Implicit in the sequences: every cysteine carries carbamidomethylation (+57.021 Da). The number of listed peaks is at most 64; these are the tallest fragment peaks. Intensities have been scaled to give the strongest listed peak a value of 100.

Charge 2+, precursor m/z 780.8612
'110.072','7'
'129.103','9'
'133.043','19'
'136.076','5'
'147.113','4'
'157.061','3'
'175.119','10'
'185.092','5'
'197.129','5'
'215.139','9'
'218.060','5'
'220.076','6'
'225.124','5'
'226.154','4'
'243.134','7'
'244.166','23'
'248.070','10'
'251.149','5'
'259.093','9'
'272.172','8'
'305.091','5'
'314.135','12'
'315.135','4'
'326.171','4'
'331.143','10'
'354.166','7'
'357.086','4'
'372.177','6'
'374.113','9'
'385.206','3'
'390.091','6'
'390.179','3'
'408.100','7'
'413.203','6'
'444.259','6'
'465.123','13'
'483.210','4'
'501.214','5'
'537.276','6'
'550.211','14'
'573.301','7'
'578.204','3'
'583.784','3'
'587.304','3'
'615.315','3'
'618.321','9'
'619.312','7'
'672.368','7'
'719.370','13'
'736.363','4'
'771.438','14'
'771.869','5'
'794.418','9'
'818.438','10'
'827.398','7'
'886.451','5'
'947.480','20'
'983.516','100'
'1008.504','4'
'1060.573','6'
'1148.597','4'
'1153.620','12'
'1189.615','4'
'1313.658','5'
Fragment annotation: 133.043 is a1+; 175.119 is y1+; 218.060 is internal-CG; 220.076 is a2+; 248.070 is b2+; 272.172 is y2+; 305.091 is internal-SCG; 326.171 is internal-LPD; 331.143 is internal-CGL; 390.091 is b3-H2O+; 408.100 is b3+; 444.259 is y4+; 465.123 is b4+; 550.211 is a5+; 573.301 is y5+; 578.204 is b5+; 672.368 is y6+; 771.438 is y7+; 983.516 is y9+; 1153.620 is y11+; 1313.658 is y12+
Sequence: CSCGLPDVVETAPR (confidence 99%)
PTMs: only the fixed ones; Theoretical neutral mass: 1559.7072 Da; Mass error: +0.4 ppm; Matched intensity: 48%; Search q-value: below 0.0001; From protein: DUF501 domain-containing protein (FRAAL6231, Q0RCH0); Taxon: Frankia alni; Residues the ladder does not order: C1-S2, P6-D7, T11-A12
Probably co-isolated: ELEEIEVTGGTEVR (2+), giving 243.134 is b2+; 372.177 is b3+; 618.321 is y6+; 719.370 is y7+; 818.438 is y8+; 947.480 is y9+

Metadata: Sample source (organism): Frankia alni ACN14a. Sample conditions: strain: ACN14a. The digesting enzyme was trypsin. Instrument: Q Exactive.